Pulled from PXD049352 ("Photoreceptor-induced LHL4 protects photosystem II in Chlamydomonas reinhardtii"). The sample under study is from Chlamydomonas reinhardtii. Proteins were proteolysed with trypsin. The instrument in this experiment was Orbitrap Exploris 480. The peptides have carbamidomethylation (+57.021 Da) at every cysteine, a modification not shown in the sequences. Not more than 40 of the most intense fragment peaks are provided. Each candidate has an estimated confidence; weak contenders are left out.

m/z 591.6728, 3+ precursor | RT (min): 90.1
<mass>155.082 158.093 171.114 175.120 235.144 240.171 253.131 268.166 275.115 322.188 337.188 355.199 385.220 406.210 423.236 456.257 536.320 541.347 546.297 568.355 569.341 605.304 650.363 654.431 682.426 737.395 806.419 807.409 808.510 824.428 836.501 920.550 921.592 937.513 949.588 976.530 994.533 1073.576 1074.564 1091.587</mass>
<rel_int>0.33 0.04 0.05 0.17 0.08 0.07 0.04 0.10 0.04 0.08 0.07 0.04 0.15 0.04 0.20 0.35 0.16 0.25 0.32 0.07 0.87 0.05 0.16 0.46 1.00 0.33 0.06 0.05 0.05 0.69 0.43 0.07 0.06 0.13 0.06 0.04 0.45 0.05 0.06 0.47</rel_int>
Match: RLDAILPGLSSNITFR (confidence 0.99)
Mods: none
Elemental formula: C79H133N23O23
Monoisotopic mass: 1771.9945 Da
Mass error: +1.2 ppm
Intensity explained: 94%
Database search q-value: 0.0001
From protein: prolycopene isomerase (CHLRE_16g651923v5, A0A2K3CSZ6)
Residues: 501-516
Precursor neutral mass: 1771.997 Da
Residues whose order the peaks leave open: R1-D3
Explained peaks: internal-PG (155.082), y1-NH3+ (158.093), internal-GL (171.114), y1+ (175.120), internal-LPG (268.166), y2+ (322.188), internal-PGLS (355.199), b3+ (385.220), y3-NH3+ (406.210), y3+ (423.236), b4+ (456.257), y4+ (536.320), a5+ (541.347), y10++ (546.297), b5+ (569.341), y5+ (650.363), a6+ (654.431), b6+ (682.426), y6+ (737.395), y7-H2O+ (806.419), a8+ (808.510), y7+ (824.428), b8+ (836.501), a9+ (921.592), y8+ (937.513), b9+ (949.588), y9-H2O+ (976.530), y9+ (994.533), y10-H2O+ (1073.576), y10-NH3+ (1074.564), y10+ (1091.587)